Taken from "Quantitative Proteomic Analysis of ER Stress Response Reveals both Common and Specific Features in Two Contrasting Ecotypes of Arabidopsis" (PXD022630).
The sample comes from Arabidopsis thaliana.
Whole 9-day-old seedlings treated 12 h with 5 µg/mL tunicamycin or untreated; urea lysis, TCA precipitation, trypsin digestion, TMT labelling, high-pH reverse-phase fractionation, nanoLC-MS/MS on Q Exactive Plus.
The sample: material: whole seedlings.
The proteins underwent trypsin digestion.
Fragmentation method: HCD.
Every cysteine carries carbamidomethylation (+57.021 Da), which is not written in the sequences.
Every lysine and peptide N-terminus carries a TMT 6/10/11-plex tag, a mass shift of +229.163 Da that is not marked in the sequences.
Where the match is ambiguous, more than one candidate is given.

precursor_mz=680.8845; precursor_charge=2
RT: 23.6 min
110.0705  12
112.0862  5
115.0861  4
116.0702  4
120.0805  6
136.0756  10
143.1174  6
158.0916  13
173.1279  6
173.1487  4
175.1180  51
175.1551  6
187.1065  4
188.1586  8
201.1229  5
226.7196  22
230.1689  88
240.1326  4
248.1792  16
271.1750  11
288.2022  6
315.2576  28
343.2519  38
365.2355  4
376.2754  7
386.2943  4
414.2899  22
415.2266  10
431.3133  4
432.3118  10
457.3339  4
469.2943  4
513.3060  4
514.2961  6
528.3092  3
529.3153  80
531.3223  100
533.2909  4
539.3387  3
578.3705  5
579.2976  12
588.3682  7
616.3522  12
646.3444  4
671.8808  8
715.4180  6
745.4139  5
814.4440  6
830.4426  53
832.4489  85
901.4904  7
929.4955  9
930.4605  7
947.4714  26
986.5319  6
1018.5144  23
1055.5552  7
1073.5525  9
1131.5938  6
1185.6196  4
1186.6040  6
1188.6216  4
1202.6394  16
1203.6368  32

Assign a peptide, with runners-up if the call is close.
{"LAN(deam)SVDVGSLR": "near certain"}

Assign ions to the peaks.
112.0862 Imm-R-NH3, 158.0916 y(1)-NH3, 173.1279 int. SL-CO, 175.1180 y(1), 187.1065 int. SV, 201.1229 int. SL, 230.1689 cleaved tag, 271.1750 y(2)-NH3, 288.2022 y(2), 315.2576 a(1), 343.2519 b(1), 386.2943 a(2), 414.2899 b(2), 415.2266 y(4)-NH3, 513.3060 y(5)-H2O, 514.2961 y(5)-NH3, 529.3153 b(3), 531.3223 y(5), 616.3522 b(4), 646.3444 y(6), 671.8808 prec-H2O²⁺, 715.4180 b(5), 745.4139 y(7), 814.4440 y(8)-H2O, 830.4426 b(6), 832.4489 y(8), 930.4605 y(9)-NH3, 947.4714 y(9), 986.5319 b(8), 1018.5144 y(10), 1055.5552 b(9)-H2O, 1073.5525 b(9)

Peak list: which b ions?
b1, b2, b3, b4, b5, b6, b8 and b9.

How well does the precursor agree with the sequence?
-1.2 ppm, based on a calculated m/z of 680.8853.

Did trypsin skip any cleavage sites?
Zero.

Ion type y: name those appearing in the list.
y1, y2, y5, y6, y7, y8, y9 and y10.